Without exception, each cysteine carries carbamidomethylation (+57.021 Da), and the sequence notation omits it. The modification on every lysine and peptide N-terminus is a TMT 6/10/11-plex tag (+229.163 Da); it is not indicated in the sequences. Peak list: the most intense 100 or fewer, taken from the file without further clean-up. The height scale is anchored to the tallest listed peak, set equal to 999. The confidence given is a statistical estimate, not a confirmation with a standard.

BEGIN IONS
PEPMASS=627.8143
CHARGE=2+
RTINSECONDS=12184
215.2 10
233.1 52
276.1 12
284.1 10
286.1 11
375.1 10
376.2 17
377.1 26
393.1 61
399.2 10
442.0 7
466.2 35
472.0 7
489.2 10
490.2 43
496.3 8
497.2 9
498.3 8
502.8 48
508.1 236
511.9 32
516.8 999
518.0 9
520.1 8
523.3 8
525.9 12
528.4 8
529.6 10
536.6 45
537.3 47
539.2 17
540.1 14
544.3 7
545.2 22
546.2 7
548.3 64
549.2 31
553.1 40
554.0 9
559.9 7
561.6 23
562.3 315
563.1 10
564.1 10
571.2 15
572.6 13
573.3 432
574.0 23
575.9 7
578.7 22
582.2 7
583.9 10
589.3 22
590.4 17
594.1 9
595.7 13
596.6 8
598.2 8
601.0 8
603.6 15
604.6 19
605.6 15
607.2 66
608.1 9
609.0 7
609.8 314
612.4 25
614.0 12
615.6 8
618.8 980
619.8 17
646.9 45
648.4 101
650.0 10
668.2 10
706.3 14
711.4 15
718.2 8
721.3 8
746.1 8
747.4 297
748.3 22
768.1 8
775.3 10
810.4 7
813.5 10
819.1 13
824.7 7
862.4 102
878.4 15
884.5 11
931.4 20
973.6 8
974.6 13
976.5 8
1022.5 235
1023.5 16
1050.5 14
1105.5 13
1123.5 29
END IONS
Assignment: FGDVVDCTL
How sure: 99%
Could also be: -
Modifications: only the fixed ones; Molecular formula: C52[13C]4H88N11[15N]O18S; Theoretical neutral mass: 1253.6165 Da; Mass error: -1.9 ppm; Intensity explained: 41%; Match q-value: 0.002; Observed mass: 1253.614 Da; Cleavage: one end was not made by the enzyme; Order taken from the database: G2-V4
Ion assignments:
ion	m/z
y2	233.1
y3	393.1
y4	508.1
y5	607.2
b1	377.1
b4	648.4
b5	747.4
b6	862.4
b7	1022.5
b8	1123.5
y4-18	490.2
y5-18	589.3
prec-18^2	618.8
y5+i	608.1
b5+i	748.3
b7+i	1023.5

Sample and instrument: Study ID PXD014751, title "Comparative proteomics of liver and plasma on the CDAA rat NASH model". The sample derives from Rattus norvegicus. Conditions of this sample: strain: Han Wistar (RjHan:WI); time: 12 weeks on diet; diet: CDAA and CSAA animals mixed in one TMT plex. Proteins were cut into peptides with trypsin. Spectra from Orbitrap Fusion Lumos, fragmentation method CID. Fragments were measured at unit resolution, so match them within 0.5 m/z.